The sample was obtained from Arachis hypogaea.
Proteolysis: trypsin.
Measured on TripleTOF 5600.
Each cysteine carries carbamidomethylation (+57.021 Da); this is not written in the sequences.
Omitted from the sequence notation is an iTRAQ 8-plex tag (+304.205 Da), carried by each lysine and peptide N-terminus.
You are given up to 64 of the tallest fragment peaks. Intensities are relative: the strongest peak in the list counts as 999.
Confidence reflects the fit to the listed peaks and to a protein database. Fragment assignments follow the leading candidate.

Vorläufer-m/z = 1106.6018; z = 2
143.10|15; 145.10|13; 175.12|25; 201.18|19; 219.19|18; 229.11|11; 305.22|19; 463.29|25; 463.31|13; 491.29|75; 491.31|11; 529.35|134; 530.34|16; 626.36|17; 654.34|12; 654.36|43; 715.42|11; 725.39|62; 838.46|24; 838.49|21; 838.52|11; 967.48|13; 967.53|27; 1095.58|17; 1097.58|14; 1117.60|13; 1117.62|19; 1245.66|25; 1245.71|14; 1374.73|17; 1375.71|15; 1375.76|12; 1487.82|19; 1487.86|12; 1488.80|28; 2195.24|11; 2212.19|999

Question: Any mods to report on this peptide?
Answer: No, none to report.

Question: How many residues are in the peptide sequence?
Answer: It has 17 residues.

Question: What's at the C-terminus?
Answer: Arginine, symbol R.

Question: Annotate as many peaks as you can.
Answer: 175.12 is y1; 305.22 is tag ion; 463.29 is a1; 491.29 is b1; 529.35 is y5; 626.36 is a2; 654.36 is b2; 715.42 is y7; 725.39 is b3; 838.49 is b4; 967.53 is b5; 1095.58 is b6; 1097.58 is precursor-H2O^2+; 1117.62 is y11; 1245.66 is y12; 1374.73 is y13; 1487.82 is y14; 2212.19 is precursor

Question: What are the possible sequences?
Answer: WYALEQSTTLADAGLIR [99%]